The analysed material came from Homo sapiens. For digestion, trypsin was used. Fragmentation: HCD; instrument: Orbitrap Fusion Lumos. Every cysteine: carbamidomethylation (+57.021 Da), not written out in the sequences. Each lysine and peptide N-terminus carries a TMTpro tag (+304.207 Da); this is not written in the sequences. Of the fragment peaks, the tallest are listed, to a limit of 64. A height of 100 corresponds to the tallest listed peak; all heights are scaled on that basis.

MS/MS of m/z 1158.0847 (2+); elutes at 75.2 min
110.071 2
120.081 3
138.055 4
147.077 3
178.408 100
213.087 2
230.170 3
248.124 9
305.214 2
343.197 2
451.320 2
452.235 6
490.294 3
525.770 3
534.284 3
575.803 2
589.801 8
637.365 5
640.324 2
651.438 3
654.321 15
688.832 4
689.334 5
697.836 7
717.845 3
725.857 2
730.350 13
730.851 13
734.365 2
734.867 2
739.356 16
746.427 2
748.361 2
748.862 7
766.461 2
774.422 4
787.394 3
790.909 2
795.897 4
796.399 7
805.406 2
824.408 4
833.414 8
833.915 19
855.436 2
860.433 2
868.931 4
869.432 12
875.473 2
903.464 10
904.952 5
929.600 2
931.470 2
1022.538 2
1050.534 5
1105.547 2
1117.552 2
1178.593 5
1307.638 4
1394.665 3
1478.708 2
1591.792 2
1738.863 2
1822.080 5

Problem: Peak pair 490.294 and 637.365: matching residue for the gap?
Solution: Taking the difference yields 147.071, in agreement with phenylalanine (F), residue mass 147.068.

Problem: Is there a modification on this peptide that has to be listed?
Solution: None to report.

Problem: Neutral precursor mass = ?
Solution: The m/z less the proton mass (1.00728), all multiplied by 2, is 2314.155 Da.

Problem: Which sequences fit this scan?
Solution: GQFHEFQESTIGAAFLTQ (0.99)

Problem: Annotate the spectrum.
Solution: 110.071 [imm(H)], 120.081 [imm(F)], 147.077 [y1], 248.124 [y2], 305.214 [tag ion], 343.197 [y3-18], 490.294 [b2], 637.365 [b3], 688.832 [b9-18^2], 689.334 [b9-18^2 isotope], 697.836 [b9^2], 739.356 [b10-18^2], 746.427 [a4], 748.361 [b10^2], 774.422 [b4], 795.897 [b11-18^2], 796.399 [b11-18^2 isotope], 824.408 [b12-18^2], 833.414 [b12^2], 868.931 [b13^2], 875.473 [a5], 903.464 [b5], 1022.538 [a6], 1050.534 [b6], 1178.593 [b7], 1307.638 [b8], 1394.665 [b9]